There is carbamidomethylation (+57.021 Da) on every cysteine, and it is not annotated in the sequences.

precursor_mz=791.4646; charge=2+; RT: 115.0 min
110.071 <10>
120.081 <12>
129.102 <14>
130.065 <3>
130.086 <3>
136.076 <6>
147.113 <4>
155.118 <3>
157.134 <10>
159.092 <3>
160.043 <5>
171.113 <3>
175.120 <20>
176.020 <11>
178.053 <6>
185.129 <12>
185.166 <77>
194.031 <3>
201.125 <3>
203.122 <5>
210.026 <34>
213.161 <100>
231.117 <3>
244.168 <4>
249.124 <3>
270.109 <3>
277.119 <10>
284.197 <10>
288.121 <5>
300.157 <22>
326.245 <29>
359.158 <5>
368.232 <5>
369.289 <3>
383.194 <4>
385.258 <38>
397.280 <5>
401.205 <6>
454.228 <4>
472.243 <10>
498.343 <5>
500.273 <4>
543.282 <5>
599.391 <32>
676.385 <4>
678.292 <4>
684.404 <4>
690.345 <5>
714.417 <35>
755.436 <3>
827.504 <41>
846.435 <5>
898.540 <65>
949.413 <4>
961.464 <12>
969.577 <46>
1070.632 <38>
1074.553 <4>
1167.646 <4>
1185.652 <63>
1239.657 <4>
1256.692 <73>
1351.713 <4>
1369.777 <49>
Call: LVLADTAALDTLPLR
Confidence: high
Modified residues: none
Elemental formula: C71H124N18O22
Mass error: +0.6 ppm
Backbone bonds with an ion: 12 of 14
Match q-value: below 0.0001
Fragment ions:
  157.134 internal LA-CO
  175.120 y1
  185.129 internal LA
  185.166 a2
  213.161 b2
  270.109 internal ADT-H2O
  284.197 internal VLA
  288.121 internal ADT
  300.157 internal LAD
  326.245 b3
  359.158 internal ADTA
  368.232 y3-NH3
  369.289 a4
  385.258 y3
  397.280 b4
  401.205 internal LADT
  498.343 y4
  599.391 y5
  676.385 y13-H2O²⁺
  714.417 y6
  755.436 b8
  827.504 y7
  898.540 y8
  969.577 y9
  1070.632 y10
  1167.646 y11-H2O
  1185.652 y11
  1239.657 y12-NH3
  1256.692 y12
  1369.777 y13

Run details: Proteins were digested with trypsin. Source instrument: Q Exactive.